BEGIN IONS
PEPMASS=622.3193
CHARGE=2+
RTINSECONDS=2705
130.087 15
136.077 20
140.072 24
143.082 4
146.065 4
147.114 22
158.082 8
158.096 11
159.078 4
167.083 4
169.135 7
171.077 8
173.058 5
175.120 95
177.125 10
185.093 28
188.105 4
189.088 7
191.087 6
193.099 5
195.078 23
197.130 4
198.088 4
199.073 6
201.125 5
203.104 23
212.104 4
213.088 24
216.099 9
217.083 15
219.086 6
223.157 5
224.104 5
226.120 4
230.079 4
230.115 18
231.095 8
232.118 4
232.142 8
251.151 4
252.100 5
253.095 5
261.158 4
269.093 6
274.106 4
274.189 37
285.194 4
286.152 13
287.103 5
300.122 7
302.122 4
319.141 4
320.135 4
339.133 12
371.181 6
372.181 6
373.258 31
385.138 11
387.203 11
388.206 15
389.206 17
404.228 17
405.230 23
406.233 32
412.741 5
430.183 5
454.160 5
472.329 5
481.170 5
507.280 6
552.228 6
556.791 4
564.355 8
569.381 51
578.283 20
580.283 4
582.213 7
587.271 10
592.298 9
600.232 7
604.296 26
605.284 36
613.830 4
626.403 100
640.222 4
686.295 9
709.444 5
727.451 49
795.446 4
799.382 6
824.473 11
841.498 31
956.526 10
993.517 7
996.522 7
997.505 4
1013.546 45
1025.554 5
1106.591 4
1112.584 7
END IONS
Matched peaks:
y1-NH3	158.096
int TG	159.078
int PV-CO	169.135
int GD	173.058
y1	175.120
int NT-CO	188.105
int PV	197.130
int NT-H2O	198.088
a2	203.104
b2-H2O	213.088
int NT	216.099
int DN	230.079
int TGD	274.106
y2	274.189
int GDN	287.103
y3	373.258
b4-H2O	385.138
y8-NH3++	412.741
y4	472.329
y10++	507.280
y5	569.381
b6-H2O	600.232
y6	626.403
y7-H2O	709.444
y7	727.451
y8-NH3	824.473
y8	841.498
y9	956.526
y10-NH3	996.522
y10	1013.546
Candidate: ETGDNTGPVVVR
Match probability: 0.99
Elemental formula: C51H86N16O20 | Calculated monoisotopic mass: 1242.6204 Da | Error: +2.9 ppm | Matched intensity: 48% | Protein match: CDGSH iron-sulfur domain-containing protein 2 homologue (A0A8R2AKM5) | Residues: 116-127 | Order not shown by the fragments: E1-T2

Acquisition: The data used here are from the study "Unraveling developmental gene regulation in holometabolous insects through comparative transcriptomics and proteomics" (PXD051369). Organism of origin: Bombyx mori. The proteins had been digested by trypsin. Acquired on Orbitrap Exploris 480 with HCD.